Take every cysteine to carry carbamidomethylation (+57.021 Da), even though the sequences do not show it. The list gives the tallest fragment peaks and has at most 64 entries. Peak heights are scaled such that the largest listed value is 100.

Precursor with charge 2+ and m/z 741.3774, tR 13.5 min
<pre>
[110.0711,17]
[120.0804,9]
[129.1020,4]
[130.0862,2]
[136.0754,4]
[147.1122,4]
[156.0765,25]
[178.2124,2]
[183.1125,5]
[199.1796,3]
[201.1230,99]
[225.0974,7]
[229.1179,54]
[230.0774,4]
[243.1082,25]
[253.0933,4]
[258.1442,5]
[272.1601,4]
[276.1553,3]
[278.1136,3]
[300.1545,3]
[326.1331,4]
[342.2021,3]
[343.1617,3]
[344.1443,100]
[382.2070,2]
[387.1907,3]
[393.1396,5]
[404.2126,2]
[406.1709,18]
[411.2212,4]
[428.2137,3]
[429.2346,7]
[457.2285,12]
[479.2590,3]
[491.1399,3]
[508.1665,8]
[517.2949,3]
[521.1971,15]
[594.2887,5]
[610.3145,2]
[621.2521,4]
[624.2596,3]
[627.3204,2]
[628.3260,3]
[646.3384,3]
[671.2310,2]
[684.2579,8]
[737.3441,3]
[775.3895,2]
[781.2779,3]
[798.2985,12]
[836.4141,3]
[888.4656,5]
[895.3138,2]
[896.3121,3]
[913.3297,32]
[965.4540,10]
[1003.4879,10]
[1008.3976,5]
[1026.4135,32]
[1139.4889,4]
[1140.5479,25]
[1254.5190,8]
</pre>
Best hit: DILHDLEEIQEK
Certainty: almost certain, 99%
Calculated mass: 1480.7409 Da | Error: -0.5 ppm | Intensity explained: 40% | Bond coverage: 9 of 11 | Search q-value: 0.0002 | Precursor neutral mass: 1480.740 Da | Order taken from the database: D1-I2, L6-E7
Marked peaks: {"110.0711": "H immonium", "129.1020": "y1-18", "130.0862": "y1-17", "147.1122": "y1", "201.1230": "a2", "229.1179": "b2", "258.1442": "y2-18", "276.1553": "y2", "342.2021": "b3", "387.1907": "y3-17", "404.2126": "y3", "479.2590": "b4", "517.2949": "y4", "594.2887": "b5", "627.3204": "y10^2+", "628.3260": "y5-18", "646.3384": "y5", "836.4141": "b7", "888.4656": "y7", "965.4540": "b8", "1003.4879": "y8", "1140.5479": "y9"}

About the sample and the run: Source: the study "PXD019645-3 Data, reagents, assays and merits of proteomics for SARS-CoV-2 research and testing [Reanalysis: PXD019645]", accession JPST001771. Recorded for this sample: material: cells. Cleaved with trypsin. Measurements were performed with Orbitrap Fusion Lumos as the instrument.